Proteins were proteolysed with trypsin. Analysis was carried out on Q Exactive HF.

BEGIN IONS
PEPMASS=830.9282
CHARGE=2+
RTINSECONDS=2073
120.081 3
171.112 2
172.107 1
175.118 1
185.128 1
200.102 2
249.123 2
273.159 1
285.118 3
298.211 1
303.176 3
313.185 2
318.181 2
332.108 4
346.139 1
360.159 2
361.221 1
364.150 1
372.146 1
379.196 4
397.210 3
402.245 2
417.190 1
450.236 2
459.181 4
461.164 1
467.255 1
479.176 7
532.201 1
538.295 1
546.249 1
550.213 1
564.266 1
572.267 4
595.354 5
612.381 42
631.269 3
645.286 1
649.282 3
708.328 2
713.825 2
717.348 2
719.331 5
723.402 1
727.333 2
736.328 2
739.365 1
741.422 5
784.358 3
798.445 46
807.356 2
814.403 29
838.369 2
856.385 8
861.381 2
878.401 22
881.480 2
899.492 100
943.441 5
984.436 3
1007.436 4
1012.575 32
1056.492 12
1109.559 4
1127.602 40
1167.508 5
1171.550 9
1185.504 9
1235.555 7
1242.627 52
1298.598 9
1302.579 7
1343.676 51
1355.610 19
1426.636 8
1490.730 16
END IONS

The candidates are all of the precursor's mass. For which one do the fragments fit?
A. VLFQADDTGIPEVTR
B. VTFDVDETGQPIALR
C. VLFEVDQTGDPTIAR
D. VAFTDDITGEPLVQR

Select D (VAFTDDITGEPLVQR). Matches among the b and y ions: 1 for A, 1 for B, 1 for C and 14 for D.

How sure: 99%
Peak labels: 120.081 [immonium F], 171.112 [b2], 175.118 [y1], 249.123 [internal FT], 303.176 [y2], 318.181 [b3], 332.108 [internal TDD], 346.139 [internal FTD-H2O], 364.150 [internal FTD], 397.210 [internal GEPL], 402.245 [y3], 479.176 [internal FTDD], 595.354 [y5-NH3], 612.381 [y5], 631.269 [b6-H2O], 649.282 [b6], 741.422 [y6], 798.445 [y7], 881.480 [y8-H2O], 899.492 [y8], 1012.575 [y9], 1127.602 [y10], 1242.627 [y11], 1343.676 [y12]
Likely also present: QAITAAGSGC[Carbamidomethyl]M[Oxidation]AGLEAEHFISSHE, 3+, precursor 830.70. Ions: 200.102 [b2], 285.118 [y2], 313.185 [b3], 459.181 [y4], 572.267 [y5], 719.331 [y6], 1298.598 [y11], 1355.610 [y12]